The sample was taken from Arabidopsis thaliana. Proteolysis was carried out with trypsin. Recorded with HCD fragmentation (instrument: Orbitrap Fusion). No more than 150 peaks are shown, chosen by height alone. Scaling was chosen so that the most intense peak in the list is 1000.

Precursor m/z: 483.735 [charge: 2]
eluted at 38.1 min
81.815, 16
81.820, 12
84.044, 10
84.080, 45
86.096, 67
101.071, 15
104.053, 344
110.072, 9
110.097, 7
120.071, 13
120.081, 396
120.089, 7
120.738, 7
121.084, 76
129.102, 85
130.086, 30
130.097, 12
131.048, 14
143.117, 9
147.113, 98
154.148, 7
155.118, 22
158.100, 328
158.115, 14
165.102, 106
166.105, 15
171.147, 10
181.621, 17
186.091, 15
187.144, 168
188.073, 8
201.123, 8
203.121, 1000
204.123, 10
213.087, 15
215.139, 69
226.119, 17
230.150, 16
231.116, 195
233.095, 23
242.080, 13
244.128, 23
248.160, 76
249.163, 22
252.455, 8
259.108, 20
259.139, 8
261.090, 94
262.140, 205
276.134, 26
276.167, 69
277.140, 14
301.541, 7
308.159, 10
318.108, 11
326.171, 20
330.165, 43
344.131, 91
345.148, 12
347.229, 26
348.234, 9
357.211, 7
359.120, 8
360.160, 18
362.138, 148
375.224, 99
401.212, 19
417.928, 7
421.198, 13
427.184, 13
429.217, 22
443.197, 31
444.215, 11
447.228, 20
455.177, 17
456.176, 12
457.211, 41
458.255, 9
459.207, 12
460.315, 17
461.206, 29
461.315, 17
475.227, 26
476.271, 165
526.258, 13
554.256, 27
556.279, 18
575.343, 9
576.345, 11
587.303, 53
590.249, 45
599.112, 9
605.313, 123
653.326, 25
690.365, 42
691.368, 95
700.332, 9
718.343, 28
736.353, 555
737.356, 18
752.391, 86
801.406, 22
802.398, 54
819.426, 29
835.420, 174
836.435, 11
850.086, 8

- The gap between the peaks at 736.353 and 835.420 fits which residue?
  A gap of 99.067 fits valine (V), residue mass 99.068.

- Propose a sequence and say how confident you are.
  MVMETIDK (99%)

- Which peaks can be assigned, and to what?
  84.044 = imm. E-H2O, 84.080 = imm. K-NH3, 86.096 = imm. L/I, 104.053 = imm. M, 129.102 = y1-H2O, 130.086 = y1-NH3, 147.113 = y1, 187.144 = internal-TI-CO, 203.121 = a2, 204.123 = a2 isotope, 215.139 = internal-TI, 231.116 = b2, 233.095 = internal-ME-CO, 244.128 = y2-H2O, 261.090 = internal-ME, 262.140 = y2, 330.165 = internal-TID, 357.211 = y3-H2O, 360.160 = internal-VME, 362.138 = internal-MET, 375.224 = y3, 458.255 = y4-H2O, 459.207 = internal-ETID, 461.206 = internal-VMET, 475.227 = parent-NH3²⁺, 476.271 = y4, 587.303 = y5-H2O, 605.313 = y5, 718.343 = y6-H2O, 736.353 = y6, 737.356 = y6 isotope, 835.420 = y7
Probably mixed in: FQDDLVTK, 2+, precursor 483.25. Ions: 248.160 = y2, 276.134 = b2, 347.229 = y3, 460.315 = y4, 575.343 = y5, 690.365 = y6